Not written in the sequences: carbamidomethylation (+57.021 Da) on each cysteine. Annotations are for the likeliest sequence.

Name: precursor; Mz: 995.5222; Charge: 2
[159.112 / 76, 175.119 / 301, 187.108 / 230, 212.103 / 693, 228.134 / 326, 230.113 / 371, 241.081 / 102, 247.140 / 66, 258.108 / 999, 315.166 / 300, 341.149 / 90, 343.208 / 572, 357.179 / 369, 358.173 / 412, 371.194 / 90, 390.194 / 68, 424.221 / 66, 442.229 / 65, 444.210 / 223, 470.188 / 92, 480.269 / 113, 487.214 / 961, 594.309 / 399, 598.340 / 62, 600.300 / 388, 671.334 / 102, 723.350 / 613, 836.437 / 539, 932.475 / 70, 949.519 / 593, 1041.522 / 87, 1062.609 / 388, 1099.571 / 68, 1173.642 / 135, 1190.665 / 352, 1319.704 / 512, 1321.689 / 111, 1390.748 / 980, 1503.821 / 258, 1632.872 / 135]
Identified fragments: 175.12 y1 +R | 343.21 y3 +PA | 480.27 y4 +H | 594.31 y5 +N | 723.35 y6 +E | 836.44 y7 +L | 949.52 y8 +L | 1062.61 y9 +L | 1190.67 y10 +Q | 1319.70 y11 +E | 1390.75 y12 +A | 1503.82 y13 +I | 1632.87 y14 +E | 230.11 b2 +(+43.01)-SV | 358.17 b3 +Q | 487.21 b4 +E | 600.30 b5 +I | 671.33 b6 +A | 1041.52 b9 +EQL | 1173.64 y10-NH3 | 212.10 b2-H2O | 341.15 b3-NH3 | 470.19 b4-NH3 | 228.13 int VQ | 258.11 int QE | 357.18 int VQE | 371.19 int QEI | 442.23 int QEIA
Peptide matches:
* (+43.01)-SVQEIAEQLLLENHPAR (prob. 0.99)
Theoretical neutral mass: 1989.0280 Da
Precursor error: +1.0 ppm
Explained intensity: 88%
Cleavages seen: 14 of 16
From protein: Dystonin (DST, Q03001)
Protein's organism: Homo sapiens
Precursor neutral mass: 1989.030 Da
Order taken from the database: S1-V2, P15-A16

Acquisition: The sample was sourced from Homo sapiens. Recorded for this sample: material: lung tissue; clinical group: lung squamous cell carcinoma tumor; method: label-free LC-MS/MS, Q Exactive, basic reversed-phase fractionation; fraction: bRPLC fraction 04. Enzyme used for proteolysis: trypsin. How were the ions fragmented? By HCD.